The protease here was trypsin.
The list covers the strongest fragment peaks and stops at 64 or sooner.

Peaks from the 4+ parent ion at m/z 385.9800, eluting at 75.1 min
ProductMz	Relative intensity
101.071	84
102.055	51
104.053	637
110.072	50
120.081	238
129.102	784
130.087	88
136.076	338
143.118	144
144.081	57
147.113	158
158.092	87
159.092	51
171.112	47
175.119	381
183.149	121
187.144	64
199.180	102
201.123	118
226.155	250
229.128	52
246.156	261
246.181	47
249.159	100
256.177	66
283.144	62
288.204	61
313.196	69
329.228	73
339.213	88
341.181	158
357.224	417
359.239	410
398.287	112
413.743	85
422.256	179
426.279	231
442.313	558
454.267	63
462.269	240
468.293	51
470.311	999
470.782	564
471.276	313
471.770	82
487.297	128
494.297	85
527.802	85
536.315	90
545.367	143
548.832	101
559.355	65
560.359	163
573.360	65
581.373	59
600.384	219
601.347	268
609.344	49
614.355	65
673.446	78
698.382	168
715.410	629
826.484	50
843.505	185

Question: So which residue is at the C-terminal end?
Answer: Residue: arginine (R).

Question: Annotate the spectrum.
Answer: 101.071 -> Q immonium, 104.053 -> M immonium, 120.081 -> b2-NH3^2, 158.092 -> y1-NH3, 175.119 -> y1, 201.123 -> int. VT, 226.155 -> int. PK, 229.128 -> y2-NH3, 246.156 -> y2, 256.177 -> b2, 329.228 -> a3, 339.213 -> b3-H2O, 341.181 -> int. PKD, 357.224 -> b3, 359.239 -> y3, 413.743 -> y7-NH3^2, 422.256 -> y7^2, 442.313 -> a4, 454.267 -> int. PKDI, 462.269 -> y12^3, 470.311 -> b4, 470.782 -> y8^2, 487.297 -> y4, 527.802 -> b9^2, 600.384 -> y5, 601.347 -> b5, 698.382 -> y6-NH3, 715.410 -> y6, 843.505 -> y7

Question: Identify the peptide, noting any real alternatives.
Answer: RVTIMPKDIQLAR
ID confidence: 0.99

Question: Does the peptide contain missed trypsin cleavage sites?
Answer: 2: after R1 and K7.